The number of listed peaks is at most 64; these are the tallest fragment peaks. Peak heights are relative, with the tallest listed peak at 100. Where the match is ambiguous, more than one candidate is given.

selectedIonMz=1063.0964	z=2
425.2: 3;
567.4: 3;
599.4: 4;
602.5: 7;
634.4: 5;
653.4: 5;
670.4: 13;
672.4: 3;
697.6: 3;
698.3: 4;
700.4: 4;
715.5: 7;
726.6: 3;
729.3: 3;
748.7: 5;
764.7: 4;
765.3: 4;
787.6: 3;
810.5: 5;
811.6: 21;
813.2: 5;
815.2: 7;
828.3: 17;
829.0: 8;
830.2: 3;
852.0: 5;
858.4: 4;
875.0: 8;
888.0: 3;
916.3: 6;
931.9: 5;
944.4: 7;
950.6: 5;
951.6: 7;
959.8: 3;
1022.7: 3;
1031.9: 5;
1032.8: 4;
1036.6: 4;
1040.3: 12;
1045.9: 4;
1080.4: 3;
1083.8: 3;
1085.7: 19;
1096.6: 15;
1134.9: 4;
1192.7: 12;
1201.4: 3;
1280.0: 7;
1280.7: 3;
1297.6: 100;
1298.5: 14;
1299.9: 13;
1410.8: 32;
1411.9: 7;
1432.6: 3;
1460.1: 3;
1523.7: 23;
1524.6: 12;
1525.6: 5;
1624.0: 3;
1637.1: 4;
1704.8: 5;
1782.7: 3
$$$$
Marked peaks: 1085.7 y11; 1297.6 y13; 1410.8 y14; 715.5 b7; 828.3 b8; 1040.3 b10; 1280.7 y13-NH3; 698.3 b7-NH3; 810.5 b8-H2O; 1080.4 b11-NH3; 1523.7 b15 or y15; 1298.5 y13 iso1; 1411.9 y14 iso1
Sequences that fit:
1. VM(ox)GNAILLPDGTILVVNGANK: 90%
Mods: oxidation on M2 | Theoretical neutral mass: 2124.1613 Da | Precursor error: +8.0 ppm | Matched intensity: 47% | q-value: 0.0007 | Protein's organism: Serendipita vermifera

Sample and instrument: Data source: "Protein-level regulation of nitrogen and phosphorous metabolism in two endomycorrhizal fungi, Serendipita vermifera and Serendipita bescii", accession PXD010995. Sample from Serendipita vermifera MAFF 305830. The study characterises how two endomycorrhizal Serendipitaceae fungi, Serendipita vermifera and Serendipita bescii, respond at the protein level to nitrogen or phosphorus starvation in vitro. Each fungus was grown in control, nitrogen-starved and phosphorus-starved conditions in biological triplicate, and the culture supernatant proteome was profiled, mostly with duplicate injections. The sample: method: 2D LC-MS/MS, LTQ Orbitrap. Peptides were generated by digestion with trypsin. Expect fragment mass errors of up to 0.5 m/z.